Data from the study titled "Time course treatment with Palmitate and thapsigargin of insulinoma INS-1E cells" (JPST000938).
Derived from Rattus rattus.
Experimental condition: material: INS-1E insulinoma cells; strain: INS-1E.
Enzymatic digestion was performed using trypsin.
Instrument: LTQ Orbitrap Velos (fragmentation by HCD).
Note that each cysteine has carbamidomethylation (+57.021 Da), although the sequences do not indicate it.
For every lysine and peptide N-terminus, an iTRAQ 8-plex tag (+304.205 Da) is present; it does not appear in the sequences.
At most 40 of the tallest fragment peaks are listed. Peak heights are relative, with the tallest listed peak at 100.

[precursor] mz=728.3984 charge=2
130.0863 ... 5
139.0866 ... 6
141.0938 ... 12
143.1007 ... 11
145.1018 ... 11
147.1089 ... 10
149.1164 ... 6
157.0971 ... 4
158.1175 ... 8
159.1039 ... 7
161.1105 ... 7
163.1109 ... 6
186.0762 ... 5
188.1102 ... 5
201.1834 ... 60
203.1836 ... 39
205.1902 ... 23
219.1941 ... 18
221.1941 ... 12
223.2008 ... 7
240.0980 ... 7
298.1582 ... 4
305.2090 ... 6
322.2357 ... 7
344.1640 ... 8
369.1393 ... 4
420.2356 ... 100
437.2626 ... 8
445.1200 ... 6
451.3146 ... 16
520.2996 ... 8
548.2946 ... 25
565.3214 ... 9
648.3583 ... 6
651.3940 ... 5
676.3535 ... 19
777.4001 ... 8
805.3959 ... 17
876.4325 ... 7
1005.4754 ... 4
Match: DQQEAEK
P(correct): 0.99
Modified residues: only the fixed ones; Precursor error: -0.3 ppm; Explained intensity: 41%; Bonds covered: 6 of 6; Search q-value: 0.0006; Neutral mass: 1454.782 Da; Stretches of unproven order: none
Explained peaks: tag ion = 305.21, b1 = 420.24, y1 = 451.31, a2 = 520.30, b2 = 548.29, a3 = 648.36, y3 = 651.39, b3 = 676.35, a4 = 777.40, b4 = 805.40, b5 = 876.43, b6 = 1005.48